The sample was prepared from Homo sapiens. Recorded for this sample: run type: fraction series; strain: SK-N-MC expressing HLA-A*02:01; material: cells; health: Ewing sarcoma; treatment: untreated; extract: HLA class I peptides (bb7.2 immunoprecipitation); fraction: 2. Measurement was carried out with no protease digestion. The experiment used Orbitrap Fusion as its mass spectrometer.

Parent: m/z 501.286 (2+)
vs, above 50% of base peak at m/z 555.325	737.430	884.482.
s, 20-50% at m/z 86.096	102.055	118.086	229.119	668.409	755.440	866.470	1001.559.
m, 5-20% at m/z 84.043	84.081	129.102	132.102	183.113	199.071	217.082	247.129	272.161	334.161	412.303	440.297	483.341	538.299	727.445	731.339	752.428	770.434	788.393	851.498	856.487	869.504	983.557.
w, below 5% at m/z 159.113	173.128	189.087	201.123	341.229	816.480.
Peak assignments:
118.086,y1
247.129,y2
334.161,y3
341.229,b3
440.297,b4
555.325,b5
668.409,b6
755.440,b7
884.482,b8
229.119,y2-H2O
538.299,b5-NH3
737.430,b7-H2O
866.470,b8-H2O
412.303,a4
727.445,a7
856.487,a8
1001.559,prec
173.128,int(LS-CO)
183.113,int(LS-H2O)
189.087,int(SE-CO)
199.071,int(SE-H2O)
201.123,int(LS)
217.082,int(SE)
84.043,imm E-H2O
86.096,imm L/I
102.055,imm E
First choice: RLAVDLSEV
Conf.: high
Not ruled out: -
Mods: none | Calculated mass: 1000.5553 Da | Bonds covered: 6 of 8 | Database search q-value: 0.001 | Species: Homo sapiens